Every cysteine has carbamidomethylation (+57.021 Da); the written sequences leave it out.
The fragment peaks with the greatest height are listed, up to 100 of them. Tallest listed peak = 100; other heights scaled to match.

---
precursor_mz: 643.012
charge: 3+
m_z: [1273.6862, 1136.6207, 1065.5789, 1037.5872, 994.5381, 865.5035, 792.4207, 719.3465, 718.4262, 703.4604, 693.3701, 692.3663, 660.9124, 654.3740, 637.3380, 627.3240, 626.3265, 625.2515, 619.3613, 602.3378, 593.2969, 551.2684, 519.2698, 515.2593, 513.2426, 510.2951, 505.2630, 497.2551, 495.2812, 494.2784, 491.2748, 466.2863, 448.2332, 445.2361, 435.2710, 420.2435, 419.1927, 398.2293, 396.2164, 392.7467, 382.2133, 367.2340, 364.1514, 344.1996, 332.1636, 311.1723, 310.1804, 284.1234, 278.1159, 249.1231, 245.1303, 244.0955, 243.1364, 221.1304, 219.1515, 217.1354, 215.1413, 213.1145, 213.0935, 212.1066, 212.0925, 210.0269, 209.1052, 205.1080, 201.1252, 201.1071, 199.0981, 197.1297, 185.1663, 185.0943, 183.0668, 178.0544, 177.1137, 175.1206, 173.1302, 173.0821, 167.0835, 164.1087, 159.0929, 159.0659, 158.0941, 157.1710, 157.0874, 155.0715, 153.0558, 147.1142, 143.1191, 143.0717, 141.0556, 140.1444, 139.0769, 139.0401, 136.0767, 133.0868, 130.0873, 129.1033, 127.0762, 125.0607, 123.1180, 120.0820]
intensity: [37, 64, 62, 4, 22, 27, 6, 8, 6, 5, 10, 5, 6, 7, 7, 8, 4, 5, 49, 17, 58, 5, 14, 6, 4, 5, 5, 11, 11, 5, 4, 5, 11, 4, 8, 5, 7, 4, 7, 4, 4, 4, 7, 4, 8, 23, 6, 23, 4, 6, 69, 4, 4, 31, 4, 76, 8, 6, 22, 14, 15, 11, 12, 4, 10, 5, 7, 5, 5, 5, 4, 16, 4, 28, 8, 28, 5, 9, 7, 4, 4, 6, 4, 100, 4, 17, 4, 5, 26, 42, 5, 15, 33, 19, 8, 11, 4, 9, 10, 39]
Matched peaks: y1 (175.12) | y3 (435.27) | y5 (619.36) | y5^2 (310.18) | y6 (718.43) | y7 (865.50) | y8 (994.54) | y9 (1065.58) | y10 (1136.62) | y11 (1273.69) | y11^2 (637.34) | y14^2 (792.42) | b2 (245.13) | b3 (344.20) | b6 (654.37) | b7^2 (396.22) | y1-NH3 (158.09) | y5-NH3 (602.34) | a2 (217.14) | int(VPN) (311.17) | int(PSF) (332.16) | int(AAEF) (419.19) | int(PNVH) (448.23) | int(PNVHA) (519.27) | Imm-F (120.08)
ID: PFVPNVHAAEFVPSFLR (0.99)
Formula: C93H135N23O22
Calculated mass: 1926.0152 Da
Intensity explained: 43%
Bond coverage: 11 of 16
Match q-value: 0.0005
Neutral mass: 1926.014 Da

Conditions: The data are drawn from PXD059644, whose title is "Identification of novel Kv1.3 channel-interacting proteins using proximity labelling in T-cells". Material from Homo sapiens was analysed. Sample conditions: strain: Jurkat clone E6-1; material: cells; medium: RPMI-1640 with 10% FBS. Peptides were produced with trypsin as the protease. The peptides were measured on Q Exactive. The peak lists were processed by MaxQuant, which moves fragments of known charge to their 1+ m/z.